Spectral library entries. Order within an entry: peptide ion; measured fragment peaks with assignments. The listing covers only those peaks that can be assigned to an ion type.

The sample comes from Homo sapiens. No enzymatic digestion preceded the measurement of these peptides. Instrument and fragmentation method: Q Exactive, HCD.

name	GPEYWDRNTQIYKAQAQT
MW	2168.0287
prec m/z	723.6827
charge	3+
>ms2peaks
155.081	1000 b2+
159.091	157 Imm-W
200.103	299 int(AQ)
227.103	122 int(PE)
230.113	296 y2-H2O+
231.097	237 y2-NH3+
248.124	127 y2+
256.129	211 a3+
266.113	66 b3-H2O+
271.139	84 int(AQA)
284.124	990 b3+
292.165	78 int(YK)
293.113	88 int(EY)
301.150	70 y3-H2O+
302.134	74 y3-NH3+
399.198	75 int(AQAQ)
399.234	125 int(KAQA)
419.192	285 a4+
447.187	168 b4+
551.240	86 b9-H2O++
560.246	119 b9++
605.271	84 a5+
615.271	159 b10-H2O++
615.765	153 b10-NH3++
624.275	205 b10++
633.267	80 b5+
646.351	162 y6+
672.306	72 b11-NH3++
680.817	127 b11++
711.379	81 y12++
717.680	95 prec-H2O+++
760.380	71 y13-NH3++
762.350	62 b12++
768.891	245 y13++
792.389	128 y7-NH3+
809.414	436 y7+
852.913	140 b14-H2O++
917.435	96 b15-NH3++
922.499	265 y8+
925.943	218 b15++
934.459	78 y15-H2O++
934.951	198 y15-NH3++
943.462	543 y15++
961.463	233 b16++
998.974	81 y16-H2O++
999.474	208 y16-NH3++
1007.982	339 y16++
1018.435	140 b8+
1025.489	128 b17++
1119.484	157 b9+
1247.542	267 b10+
1332.630	84 a11+
1360.627	247 b11+
1523.687	228 b12+
Probability: 99%

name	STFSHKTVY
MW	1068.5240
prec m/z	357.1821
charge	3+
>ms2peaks
120.081	823 Imm-F
136.075	1000 Imm-Y
161.092	510 a2+
182.081	991 y1+
189.087	235 b2+
281.149	76 y2+
324.179	227 y5++
353.193	120 int(SHK)
367.695	330 y6++
432.224	86 y7-H2O++
432.720	171 y7-NH3++
441.229	432 y7++
454.242	100 int(SHKT)
491.753	158 y8++
500.258	119 int(FSHK)
510.292	148 y4+
647.351	154 y5+
734.382	312 y6+
Probability: 99%

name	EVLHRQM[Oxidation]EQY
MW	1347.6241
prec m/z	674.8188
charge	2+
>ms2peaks
182.081	147 y1+
201.123	710 a2+
211.108	115 b2-H2O+
223.155	34 int(LH-CO)
229.118	526 b2+
240.098	67 int(EQ-H2O)
251.150	46 int(LH)
258.108	50 int(EQ)
292.129	211 y2-H2O+
293.113	189 y2-NH3+
310.139	141 y2+
342.202	44 b3+
373.208	44 b6-H2O++
382.213	41 b6++
405.144	46 int(QM[Oxidation]E)
446.726	57 b7-H2O++
451.265	80 a4+
455.731	107 b7++
461.251	93 b4-H2O+
472.222	158 y7-CH4SO++
479.261	145 b4+
495.217	31 y7-H2O++
495.707	74 y7-NH3++
504.221	420 y7++
511.247	177 b8-H2O++
520.252	367 b8++
528.765	346 y8-CH4SO++
551.758	46 y8-H2O++
560.763	500 y8++
575.276	411 b9-H2O++
578.298	50 y9-CH4SO++
584.282	707 b9++
610.297	126 y9++
617.350	52 b5-H2O+
635.362	130 b5+
642.819	1000 prec-CH4SO++
665.813	879 prec-H2O++
735.424	31 a6+
763.422	104 b6+
806.378	221 y6-CH4SO+
846.455	55 b7-CH4SO+
853.351	49 y6-NH3+
870.376	427 y6+
892.445	31 b7-H2O+
910.454	108 b7+
943.436	305 y7-CH4SO+
975.498	154 b8-CH4SO+
990.408	45 y7-NH3+
1007.434	503 y7+
1011.503	44 a8+
1021.486	74 b8-H2O+
1039.496	254 b8+
1056.520	227 y8-CH4SO+
1120.518	330 y8+
1167.555	44 b9+
Probability: 99%